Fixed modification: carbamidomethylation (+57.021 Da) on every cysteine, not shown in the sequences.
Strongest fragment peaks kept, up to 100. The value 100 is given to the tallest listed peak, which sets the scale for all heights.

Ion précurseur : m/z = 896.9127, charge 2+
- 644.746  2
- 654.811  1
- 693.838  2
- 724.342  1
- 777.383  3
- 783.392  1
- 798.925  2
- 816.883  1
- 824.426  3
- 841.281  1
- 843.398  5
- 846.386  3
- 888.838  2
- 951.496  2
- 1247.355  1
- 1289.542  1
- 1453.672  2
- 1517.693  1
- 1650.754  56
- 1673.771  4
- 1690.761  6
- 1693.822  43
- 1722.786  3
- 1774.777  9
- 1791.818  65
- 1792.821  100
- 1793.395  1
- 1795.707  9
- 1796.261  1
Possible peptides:
1) AAPTGSQNDGAVFETAEK, 0.60
Observed mass: 1791.811 Da
Marked peaks: 724.342 is y6, 951.496 is y9 +GAV, 654.811 is y12(2+) +QND, 1650.754 is y16, 1517.693 is b16, 816.883 is y16-H2O(2+)

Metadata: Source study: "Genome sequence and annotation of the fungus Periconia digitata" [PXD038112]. The sample analysed here came from Periconia digitata. Sample conditions: strain: Y3 (CNCM I-4278); material: mycelium. Proteolysis was carried out with trypsin. The data come from timsTOF Pro.